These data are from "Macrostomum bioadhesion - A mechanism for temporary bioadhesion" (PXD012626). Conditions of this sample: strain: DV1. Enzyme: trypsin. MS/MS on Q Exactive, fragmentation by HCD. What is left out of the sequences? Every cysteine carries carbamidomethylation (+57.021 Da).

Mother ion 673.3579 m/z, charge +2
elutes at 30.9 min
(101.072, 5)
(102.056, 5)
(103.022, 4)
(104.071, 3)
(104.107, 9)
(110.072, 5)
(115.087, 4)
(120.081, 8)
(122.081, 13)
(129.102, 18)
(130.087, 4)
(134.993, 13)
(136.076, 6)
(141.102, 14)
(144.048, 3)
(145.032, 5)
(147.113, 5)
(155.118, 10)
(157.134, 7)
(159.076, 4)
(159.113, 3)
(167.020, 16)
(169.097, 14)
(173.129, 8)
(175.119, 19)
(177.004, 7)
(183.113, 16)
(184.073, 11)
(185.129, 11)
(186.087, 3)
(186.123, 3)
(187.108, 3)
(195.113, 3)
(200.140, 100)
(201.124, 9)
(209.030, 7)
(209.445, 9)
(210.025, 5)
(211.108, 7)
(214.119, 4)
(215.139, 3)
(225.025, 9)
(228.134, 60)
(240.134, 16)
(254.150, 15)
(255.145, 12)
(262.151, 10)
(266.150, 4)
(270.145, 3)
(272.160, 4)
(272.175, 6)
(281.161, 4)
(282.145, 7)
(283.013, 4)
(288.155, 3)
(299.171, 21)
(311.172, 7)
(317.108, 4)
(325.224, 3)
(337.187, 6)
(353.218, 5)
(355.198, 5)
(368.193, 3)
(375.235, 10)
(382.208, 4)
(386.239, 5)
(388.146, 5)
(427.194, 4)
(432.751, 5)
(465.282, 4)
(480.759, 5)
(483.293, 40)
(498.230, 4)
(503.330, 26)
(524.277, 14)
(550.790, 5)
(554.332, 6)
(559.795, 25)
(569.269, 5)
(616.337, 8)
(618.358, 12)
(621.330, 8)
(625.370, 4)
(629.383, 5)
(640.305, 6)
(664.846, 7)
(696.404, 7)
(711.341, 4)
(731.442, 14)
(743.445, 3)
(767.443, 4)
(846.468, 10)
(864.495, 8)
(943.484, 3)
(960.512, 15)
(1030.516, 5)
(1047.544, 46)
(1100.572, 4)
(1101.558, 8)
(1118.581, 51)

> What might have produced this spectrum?
NLASNDIDKLSR (prob. 99%)

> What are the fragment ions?
200.140 [a2]; 228.134 [b2]; 1118.581 [y10]; 1047.544 [y9]; 503.330 [y4]; 559.795 [y10^2]; 299.171 [b3]; 175.119 [y1]; 183.113 [internal-LS-H2O]; 960.512 [y8]; 254.150 [internal-LAS-H2O]; 524.277 [y9^2]; 731.442 [y6]; 618.358 [y5]; 185.129 [internal-LA]; 846.468 [y7]; 262.151 [y2]; 375.235 [y3]; 201.124 [internal-LS]; 616.337 [y11^2]; 1101.558 [y10-NH3]; 173.129 [internal-LS-CO]; 211.108 [b2-NH3]; 664.846 [precursor-NH3^2]; 157.134 [internal-LA-CO]; 282.145 [b3-NH3]; 1030.516 [y9-NH3]; 480.759 [y8^2]; 550.790 [y10-H2O^2]; 388.146 [internal-ASND]; 272.160 [internal-LAS]; 159.076 [internal-AS]; 1100.572 [y10-H2O]; 281.161 [b3-H2O]; 317.108 [internal-SND]; 368.193 [b4-H2O]; 943.484 [y8-NH3]

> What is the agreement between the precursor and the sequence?
theoretical_mz=673.3571; error=+1.1 ppm.

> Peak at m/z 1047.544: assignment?
You are looking at y9 at m/z 1047.544, which corresponds to the last 9 residues (SNDIDKLSR), charge 1+.

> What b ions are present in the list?
b2 and b3.